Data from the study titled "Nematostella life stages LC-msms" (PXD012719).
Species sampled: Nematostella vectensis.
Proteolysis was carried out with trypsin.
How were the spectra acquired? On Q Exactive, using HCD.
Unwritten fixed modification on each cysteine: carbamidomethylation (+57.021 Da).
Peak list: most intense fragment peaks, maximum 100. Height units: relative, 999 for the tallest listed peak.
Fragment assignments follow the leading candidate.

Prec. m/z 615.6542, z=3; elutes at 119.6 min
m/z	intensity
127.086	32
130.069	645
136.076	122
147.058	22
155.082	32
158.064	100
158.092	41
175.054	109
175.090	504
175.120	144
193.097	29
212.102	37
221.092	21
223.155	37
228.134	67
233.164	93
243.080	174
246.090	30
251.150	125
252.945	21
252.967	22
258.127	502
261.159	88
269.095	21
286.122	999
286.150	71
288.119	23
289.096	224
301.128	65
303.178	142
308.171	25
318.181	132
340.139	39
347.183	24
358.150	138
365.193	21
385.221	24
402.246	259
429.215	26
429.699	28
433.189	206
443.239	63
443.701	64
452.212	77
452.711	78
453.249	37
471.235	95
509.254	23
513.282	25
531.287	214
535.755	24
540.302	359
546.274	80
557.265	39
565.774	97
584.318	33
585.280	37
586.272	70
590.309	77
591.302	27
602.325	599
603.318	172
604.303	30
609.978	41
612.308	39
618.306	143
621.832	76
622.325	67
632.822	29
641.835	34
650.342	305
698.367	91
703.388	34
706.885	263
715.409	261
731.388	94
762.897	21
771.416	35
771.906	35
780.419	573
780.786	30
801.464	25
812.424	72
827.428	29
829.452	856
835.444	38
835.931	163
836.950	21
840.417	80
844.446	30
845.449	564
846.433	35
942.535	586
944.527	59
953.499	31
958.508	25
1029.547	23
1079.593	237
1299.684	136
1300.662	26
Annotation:
m/z 175.120: y1
m/z 303.178: y3
m/z 402.246: y4
m/z 531.287: y5
m/z 602.325: y6
m/z 715.409: y7
m/z 829.452: y8
m/z 942.535: y9
m/z 1079.593: y10
m/z 540.302: y10^2
m/z 621.832: y11^2
m/z 1299.684: y12
m/z 650.342: y12^2
m/z 706.885: y13^2
m/z 780.419: y14^2
m/z 844.446: y15^2
m/z 158.064: b1
m/z 286.122: b2
m/z 433.189: b3
m/z 546.274: b4
m/z 452.212: b7^2
m/z 565.774: b9^2
m/z 158.092: y1-NH3
m/z 286.150: y3-NH3
m/z 385.221: y4-NH3
m/z 513.282: y5-H2O
m/z 584.318: y6-H2O
m/z 812.424: y8-NH3
m/z 641.835: y12-NH3^2
m/z 698.367: y13-NH3^2
m/z 771.416: y14-H2O^2
m/z 835.444: y15-H2O^2
m/z 269.095: b2-NH3
m/z 585.280: b5-H2O
m/z 586.272: b5-NH3
m/z 443.701: b7-NH3^2
m/z 557.265: b9-NH3^2
m/z 130.069: a1
m/z 258.127: a2
m/z 609.978: parent-NH3^3
m/z 193.097: GY-CO internal
m/z 221.092: GY internal
m/z 223.155: HL-CO internal
m/z 228.134: LN internal
m/z 233.164: FL-CO internal
m/z 251.150: HL internal
m/z 261.159: FL internal
m/z 301.128: YH internal
m/z 318.181: FLG internal
m/z 358.150: GYH internal
m/z 365.193: HLN internal
m/z 471.235: LGYH internal
m/z 136.076: Imm-Y
m/z 452.711: b7^2+i
Interpretation: (+26.02)-MQFLGYHLNIAEVGAR
Posterior probability: 85%
Next best: something else 15%
PTMs: an acetaldehyde adduct on the N-terminus; Calculated monoisotopic mass: 1843.9403 Da; Error: +0.2 ppm; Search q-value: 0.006; Organism: Nematostella vectensis; Stretches of unproven order: G14-A15